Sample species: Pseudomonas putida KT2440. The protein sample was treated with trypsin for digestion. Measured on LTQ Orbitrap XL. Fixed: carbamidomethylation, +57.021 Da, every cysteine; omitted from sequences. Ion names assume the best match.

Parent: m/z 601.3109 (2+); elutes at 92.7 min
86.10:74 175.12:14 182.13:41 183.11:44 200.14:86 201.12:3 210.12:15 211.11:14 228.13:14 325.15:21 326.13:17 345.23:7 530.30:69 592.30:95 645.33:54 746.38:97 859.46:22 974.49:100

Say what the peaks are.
{"175.12": "y(1)", "345.23": "y(3)", "530.30": "y(5)", "645.33": "y(6)", "746.38": "y(7)", "859.46": "y(8)", "974.49": "y(9)", "228.13": "b(2)", "210.12": "b(2)-H2O", "211.11": "b(2)-NH3", "325.15": "b(3)-H2O", "326.13": "b(3)-NH3", "200.14": "a(2)", "592.30": "precursor-H2O^2", "86.10": "L/I immonium"}

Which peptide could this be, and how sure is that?
QVDLTDGQGLR - very high, 99%

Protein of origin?
Oxidoreductase Rmd (rmd, Q88LX7), residues 47 to 57.

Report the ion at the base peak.
The peak at m/z 974.49 is assigned to y(9), which represents the last 9 residues (DLTDGQGLR), charge 1+.